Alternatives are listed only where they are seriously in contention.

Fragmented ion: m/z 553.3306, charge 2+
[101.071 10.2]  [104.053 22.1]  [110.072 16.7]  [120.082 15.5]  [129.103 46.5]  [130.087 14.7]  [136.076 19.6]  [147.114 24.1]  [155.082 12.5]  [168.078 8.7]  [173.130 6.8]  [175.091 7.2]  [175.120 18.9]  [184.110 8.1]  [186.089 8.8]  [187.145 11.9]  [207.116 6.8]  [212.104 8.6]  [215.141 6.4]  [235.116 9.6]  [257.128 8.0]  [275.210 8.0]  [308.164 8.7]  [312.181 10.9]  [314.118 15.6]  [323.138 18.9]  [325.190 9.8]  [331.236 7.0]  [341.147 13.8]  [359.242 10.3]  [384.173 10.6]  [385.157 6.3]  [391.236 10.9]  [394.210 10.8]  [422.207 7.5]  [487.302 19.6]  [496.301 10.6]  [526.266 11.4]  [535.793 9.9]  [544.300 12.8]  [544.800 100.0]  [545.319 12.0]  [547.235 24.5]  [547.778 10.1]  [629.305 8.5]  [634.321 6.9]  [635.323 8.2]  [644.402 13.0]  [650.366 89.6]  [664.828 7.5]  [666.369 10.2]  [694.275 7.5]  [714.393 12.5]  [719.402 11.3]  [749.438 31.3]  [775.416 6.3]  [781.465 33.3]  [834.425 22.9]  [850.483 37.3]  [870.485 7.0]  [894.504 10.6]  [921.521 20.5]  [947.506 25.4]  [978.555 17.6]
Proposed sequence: NPIHVVDLAK (90%)
Modified residues: none; Elemental formula: C50H84N14O14; Precursor mass error: +15.8 ppm; Matched intensity: 24%
Interpreted peaks: 147.114 y1, 331.236 y3, 644.402 y6, 781.465 y7, 391.236 y7++, 496.301 y9++, 212.104 b2, 325.190 b3, 775.416 b7, 129.103 y1-H2O, 130.087 y1-NH3, 487.302 y9-H2O++, 308.164 b3-NH3, 870.485 b8-H2O, 184.110 a2, 110.072 H immonium

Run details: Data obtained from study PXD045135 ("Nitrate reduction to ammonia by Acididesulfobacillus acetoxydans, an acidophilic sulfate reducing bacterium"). The sample originates from Acididesulfobacillus acetoxydans. Sample conditions: strain: DSM 29876; material: cells; medium: anoxic basal medium with glycerol and yeast extract; time: mid-exponential phase; treatment: nitrate as electron acceptor (20 mM nitrate). Proteolysis was carried out with trypsin. Acquired on Orbitrap Exploris 480 with HCD.